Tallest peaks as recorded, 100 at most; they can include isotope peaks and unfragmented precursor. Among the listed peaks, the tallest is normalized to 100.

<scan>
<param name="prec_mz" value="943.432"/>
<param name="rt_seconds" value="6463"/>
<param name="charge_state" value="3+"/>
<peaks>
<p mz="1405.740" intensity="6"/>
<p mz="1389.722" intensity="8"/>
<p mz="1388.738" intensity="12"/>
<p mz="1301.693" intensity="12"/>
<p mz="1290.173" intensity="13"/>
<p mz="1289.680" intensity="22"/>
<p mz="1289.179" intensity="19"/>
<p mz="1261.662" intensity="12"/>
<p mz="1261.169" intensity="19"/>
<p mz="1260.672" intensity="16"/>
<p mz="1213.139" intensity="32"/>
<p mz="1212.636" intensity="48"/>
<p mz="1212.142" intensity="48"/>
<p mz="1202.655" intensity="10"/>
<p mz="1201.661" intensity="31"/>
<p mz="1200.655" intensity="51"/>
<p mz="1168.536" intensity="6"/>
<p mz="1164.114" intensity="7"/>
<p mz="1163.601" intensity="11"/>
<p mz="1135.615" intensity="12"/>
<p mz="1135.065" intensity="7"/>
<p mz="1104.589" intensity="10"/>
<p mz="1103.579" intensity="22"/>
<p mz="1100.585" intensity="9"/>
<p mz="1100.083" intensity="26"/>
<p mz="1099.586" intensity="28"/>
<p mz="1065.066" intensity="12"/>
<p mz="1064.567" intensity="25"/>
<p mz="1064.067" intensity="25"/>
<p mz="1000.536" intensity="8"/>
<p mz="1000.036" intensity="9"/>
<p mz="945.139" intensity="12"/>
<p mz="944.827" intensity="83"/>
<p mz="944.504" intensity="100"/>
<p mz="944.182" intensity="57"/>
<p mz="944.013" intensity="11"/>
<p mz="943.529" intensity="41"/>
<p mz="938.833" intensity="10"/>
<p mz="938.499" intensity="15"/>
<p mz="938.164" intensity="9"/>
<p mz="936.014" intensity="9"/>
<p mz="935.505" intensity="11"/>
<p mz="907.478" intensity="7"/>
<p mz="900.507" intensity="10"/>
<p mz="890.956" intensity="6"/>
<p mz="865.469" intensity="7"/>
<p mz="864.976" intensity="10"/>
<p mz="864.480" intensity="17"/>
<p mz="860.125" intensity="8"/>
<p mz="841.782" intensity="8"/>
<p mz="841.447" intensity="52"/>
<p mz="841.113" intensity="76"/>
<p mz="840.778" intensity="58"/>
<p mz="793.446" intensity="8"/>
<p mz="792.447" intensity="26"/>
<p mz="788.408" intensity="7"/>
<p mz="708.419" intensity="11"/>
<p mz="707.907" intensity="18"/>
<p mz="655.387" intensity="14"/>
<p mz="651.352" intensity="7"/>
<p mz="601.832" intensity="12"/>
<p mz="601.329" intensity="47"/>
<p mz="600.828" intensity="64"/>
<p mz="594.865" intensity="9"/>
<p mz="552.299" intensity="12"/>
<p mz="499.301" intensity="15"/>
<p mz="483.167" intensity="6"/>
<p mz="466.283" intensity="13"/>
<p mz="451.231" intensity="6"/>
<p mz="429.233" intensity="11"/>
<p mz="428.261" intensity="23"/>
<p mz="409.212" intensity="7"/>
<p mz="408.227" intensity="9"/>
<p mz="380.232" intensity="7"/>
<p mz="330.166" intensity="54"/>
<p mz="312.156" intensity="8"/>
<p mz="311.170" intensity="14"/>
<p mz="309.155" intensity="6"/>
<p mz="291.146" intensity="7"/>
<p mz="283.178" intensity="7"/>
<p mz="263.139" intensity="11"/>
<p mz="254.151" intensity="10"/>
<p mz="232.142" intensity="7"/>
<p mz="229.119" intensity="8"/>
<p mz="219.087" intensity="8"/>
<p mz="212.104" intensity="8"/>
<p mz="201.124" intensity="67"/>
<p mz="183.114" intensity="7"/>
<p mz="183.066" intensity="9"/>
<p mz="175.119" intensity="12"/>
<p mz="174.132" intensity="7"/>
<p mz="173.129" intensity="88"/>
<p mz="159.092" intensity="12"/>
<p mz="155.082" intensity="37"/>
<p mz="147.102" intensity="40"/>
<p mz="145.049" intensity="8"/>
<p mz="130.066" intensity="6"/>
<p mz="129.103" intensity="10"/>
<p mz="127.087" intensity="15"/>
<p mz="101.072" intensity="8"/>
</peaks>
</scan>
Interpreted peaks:
175.119 y1 +R
232.142 y2 +G
428.261 y4 +PV
499.301 y5 +A
655.387 y7 +GV
792.447 y8 +H
907.478 y9 +D
1103.579 y11 +PV
552.299 y11++
1200.655 y12 +P
600.828 y12++
1301.693 y13 +T
651.352 y13++
1388.738 y14 +S
201.124 b2 +TV
330.166 b3 +E
429.233 b4 +V
183.114 b2-H2O
312.156 b3-H2O
173.129 a2
229.119 int VE
254.151 int PVG
409.212 int PPVD
101.072 Imm-Q
159.092 Imm-W
174.132 a2 iso1
601.329 y12++ iso1
601.832 y12++ iso2
793.446 y8 iso1
1104.589 y11 iso1
1201.661 y12 iso1
1202.655 y12 iso2
What it could be:
#1 TVEVMDC(+57.02)GSQM(+15.99)WSTPPVDHGVAPVGR	65%
#2 TVEVM(+15.99)DC(+57.02)GSQMWSTPPVDHGVAPVGR	30%
Protein: PLD phosphodiesterase domain-containing protein (CHLRE_03g145127v5, A0A2K3DV97)

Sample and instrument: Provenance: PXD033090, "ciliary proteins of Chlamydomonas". The biological material was derived from Chlamydomonas reinhardtii. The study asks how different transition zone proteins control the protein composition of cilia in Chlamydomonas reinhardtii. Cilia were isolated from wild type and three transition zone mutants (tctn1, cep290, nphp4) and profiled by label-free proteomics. Recorded for this sample: strain: 21gr (CC-1690, mt+); genotype: wild type; material: cilia. Digestion protease: trypsin. The instrument was Q Exactive HF, and the fragmentation method was HCD.